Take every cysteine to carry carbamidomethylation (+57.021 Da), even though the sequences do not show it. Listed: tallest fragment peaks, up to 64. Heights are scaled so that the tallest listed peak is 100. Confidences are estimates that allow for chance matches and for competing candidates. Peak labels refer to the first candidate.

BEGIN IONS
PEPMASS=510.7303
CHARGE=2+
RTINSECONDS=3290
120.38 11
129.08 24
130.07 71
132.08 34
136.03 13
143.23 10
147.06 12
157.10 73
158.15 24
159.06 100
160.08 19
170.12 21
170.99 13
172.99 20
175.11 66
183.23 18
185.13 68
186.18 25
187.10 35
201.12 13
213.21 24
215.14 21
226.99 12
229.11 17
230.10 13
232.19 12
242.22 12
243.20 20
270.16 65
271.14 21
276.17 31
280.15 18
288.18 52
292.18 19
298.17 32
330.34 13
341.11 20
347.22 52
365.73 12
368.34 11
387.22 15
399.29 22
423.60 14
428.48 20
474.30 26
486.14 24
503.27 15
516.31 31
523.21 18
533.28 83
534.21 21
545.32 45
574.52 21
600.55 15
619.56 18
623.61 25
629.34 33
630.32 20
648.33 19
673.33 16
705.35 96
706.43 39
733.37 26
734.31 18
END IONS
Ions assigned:
| m/z | ion |
|---|---|
| 159.06 | imm(W) |
| 705.35 | y6 |
| 533.28 | y4 |
| 157.10 | y1-H2O |
| 175.11 | y1 |
| 347.22 | y3 |
| 288.18 | a2 |
| 706.43 | y6+i |
| 298.17 | b2-H2O |
| 276.17 | y2 |
| 534.21 | y4+i |
| 648.33 | y5 |
Peptide: EWGDWATR
Probability: 0.99
Competing matches: nothing close
Mods: none; Chemical formula: C46H61N13O14; Calculated mass: 1019.4461 Da; Precursor error: -0.0 ppm; Explained intensity: 36%; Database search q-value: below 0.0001; Protein: CalR5 (MSMEI_4353, I7FQ28); Residues: 426-433; Observed mass: 1019.446 Da; Order not fixed by the main ion series: E1-W2

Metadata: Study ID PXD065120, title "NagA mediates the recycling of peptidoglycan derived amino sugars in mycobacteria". The sample derives from Mycolicibacterium smegmatis. The sample: material: whole cells; medium: Middlebrook 7H9; time: mid-exponential phase (OD600 0.8); genotype: wild type. The sample was digested using trypsin. Data acquired on Orbitrap Fusion. The fragment scans are low resolution (about ±0.5 m/z).